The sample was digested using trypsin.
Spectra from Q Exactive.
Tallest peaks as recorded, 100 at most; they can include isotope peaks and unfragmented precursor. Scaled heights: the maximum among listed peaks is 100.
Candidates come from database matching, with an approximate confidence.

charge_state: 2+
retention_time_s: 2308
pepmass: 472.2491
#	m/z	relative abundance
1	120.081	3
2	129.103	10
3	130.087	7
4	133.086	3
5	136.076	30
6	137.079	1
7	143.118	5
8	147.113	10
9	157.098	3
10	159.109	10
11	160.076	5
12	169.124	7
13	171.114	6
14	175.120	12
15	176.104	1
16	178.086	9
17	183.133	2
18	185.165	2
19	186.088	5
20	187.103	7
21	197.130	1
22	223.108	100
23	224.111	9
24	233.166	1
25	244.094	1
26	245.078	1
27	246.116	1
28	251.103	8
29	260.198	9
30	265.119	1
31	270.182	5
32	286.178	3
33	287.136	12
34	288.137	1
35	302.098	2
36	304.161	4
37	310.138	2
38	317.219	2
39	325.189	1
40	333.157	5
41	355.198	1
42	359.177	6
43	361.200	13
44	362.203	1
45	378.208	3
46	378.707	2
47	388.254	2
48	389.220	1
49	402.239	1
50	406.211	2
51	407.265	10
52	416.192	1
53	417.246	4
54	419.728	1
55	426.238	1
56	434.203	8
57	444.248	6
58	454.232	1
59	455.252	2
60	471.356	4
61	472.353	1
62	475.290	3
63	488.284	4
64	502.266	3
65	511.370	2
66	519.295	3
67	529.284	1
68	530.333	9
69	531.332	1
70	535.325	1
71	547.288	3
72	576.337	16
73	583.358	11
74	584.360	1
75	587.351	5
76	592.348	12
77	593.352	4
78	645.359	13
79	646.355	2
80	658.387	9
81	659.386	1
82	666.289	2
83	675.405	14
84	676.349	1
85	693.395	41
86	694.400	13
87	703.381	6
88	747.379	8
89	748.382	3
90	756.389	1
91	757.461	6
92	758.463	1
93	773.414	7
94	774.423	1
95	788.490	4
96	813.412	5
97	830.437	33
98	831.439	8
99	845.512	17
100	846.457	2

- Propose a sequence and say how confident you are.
  SYTGQFLK - almost certain, 99%

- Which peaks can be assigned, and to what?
  223.108	a2
693.395	y6
136.076	immonium Y
694.400	y6 M+1
287.136	internal-TGQ
592.348	y5
147.113	y1
407.265	y3
129.103	y1-H2O
224.111	a2 M+1
260.198	y2
251.103	b2
434.203	internal-TGQF
130.087	y1-NH3
333.157	internal-GQF
593.352	y5 M+1
120.081	immonium F
666.289	b6-H2O
137.079	immonium Y M+1
535.325	y4
288.137	internal-TGQ M+1
389.220	internal-QFL
419.728	y7-H2O++

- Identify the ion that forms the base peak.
  mz=223.108; ion=a2; description=the first 2 residues (SY), charge 1+, minus CO

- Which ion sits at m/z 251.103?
  You are looking at b2 at m/z 251.103, which corresponds to the first 2 residues (SY), charge 1+.